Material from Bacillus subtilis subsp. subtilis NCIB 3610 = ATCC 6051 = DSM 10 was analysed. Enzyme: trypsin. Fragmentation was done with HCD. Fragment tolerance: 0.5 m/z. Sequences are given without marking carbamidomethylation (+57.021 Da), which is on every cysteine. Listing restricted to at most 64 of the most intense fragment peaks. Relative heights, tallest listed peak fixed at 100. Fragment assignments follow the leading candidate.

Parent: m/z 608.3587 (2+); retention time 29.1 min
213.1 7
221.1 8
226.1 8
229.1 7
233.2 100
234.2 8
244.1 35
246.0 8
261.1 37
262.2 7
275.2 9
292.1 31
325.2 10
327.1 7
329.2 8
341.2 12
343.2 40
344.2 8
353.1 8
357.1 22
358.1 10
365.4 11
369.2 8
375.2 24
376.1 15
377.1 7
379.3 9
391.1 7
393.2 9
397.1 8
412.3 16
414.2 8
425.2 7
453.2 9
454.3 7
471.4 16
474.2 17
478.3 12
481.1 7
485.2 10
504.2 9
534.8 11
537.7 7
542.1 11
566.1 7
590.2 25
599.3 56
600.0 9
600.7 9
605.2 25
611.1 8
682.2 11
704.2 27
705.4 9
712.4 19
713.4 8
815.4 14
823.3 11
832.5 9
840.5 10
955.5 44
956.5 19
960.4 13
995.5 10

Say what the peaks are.
y2 +VK 246.0
y3 +P 343.2
y7 712.4
y8 +Q 840.5
y9 +D 955.5
y9^2 478.3
y10^2 +I 534.8
b2 +FI 261.1
b3 +D 376.1
b4 +Q 504.2
y2-NH3 229.1
y3-H2O 325.2
y4-H2O 453.2
a2 233.2
y7 iso1 713.4
y9 iso1 956.5

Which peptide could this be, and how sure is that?
FIDQLGAKPVK, 0.99

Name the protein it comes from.
Galactose-1-phosphate uridylyltransferase (galT, P39575), residues 499 to 509.

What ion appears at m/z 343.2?
m/z 343.2: y3, the last 3 residues (PVK), charge 1+.

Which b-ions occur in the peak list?
b2, b3 and b4.

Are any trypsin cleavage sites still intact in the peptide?
There are none.